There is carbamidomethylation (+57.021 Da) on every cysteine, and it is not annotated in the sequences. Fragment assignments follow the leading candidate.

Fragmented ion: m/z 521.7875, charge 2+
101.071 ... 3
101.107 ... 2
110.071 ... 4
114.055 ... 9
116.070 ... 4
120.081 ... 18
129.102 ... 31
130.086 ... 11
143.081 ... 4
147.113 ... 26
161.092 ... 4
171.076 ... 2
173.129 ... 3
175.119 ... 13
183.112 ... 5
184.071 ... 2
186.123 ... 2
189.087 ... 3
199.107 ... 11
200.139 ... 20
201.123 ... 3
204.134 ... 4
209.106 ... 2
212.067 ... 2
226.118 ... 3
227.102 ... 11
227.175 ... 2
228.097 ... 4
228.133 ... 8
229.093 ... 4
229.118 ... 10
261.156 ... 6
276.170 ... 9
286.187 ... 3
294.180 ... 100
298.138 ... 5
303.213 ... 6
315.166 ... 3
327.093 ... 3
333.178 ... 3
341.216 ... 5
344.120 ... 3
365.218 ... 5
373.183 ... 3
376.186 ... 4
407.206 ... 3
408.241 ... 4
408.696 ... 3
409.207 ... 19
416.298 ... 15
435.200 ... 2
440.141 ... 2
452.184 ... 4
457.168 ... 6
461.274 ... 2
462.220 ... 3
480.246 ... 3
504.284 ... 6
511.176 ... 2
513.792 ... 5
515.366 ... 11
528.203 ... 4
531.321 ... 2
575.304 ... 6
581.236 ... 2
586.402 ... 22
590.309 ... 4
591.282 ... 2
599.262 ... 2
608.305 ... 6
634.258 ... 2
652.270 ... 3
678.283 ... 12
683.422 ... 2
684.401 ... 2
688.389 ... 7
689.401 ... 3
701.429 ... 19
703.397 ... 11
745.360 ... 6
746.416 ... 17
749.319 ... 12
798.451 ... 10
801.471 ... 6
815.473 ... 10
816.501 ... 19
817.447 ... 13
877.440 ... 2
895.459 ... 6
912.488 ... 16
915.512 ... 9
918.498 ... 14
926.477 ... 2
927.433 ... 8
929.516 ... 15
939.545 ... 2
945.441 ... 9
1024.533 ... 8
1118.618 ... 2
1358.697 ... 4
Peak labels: y1 +R = 175.12, y2 +K = 303.21, y3 +L = 416.30, y4 +V = 515.37, y5 +A = 586.40, y6 +D = 701.43, y7 +N = 815.47, y7^2+ = 408.24, y8 +N = 929.52, b1 +(ac)-A = 114.06, b2 +N = 228.10, b4 +ND = 457.17, b5 +A = 528.20, y2-NH3 = 286.19, y6-H2O = 683.42, y6-NH3 = 684.40, y7-NH3 = 798.45, y8-NH3 = 912.49, b4-NH3 = 440.14, b5-NH3 = 511.18, internal NND = 344.12, imm. K = 101.11
Peptide: (ac)-ANNDAVLKR
Certainty: very high
Calculated monoisotopic mass: 1041.5567 Da; Mass error: +3.6 ppm; Intensity explained: 23%; Cleavages seen: 8 of 8; Neutral mass: 1041.560 Da; Stretches of unproven order: none

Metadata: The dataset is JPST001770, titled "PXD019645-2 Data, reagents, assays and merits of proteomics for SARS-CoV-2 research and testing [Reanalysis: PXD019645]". Proteins were digested with trypsin. These spectra were measured on Orbitrap Fusion Lumos.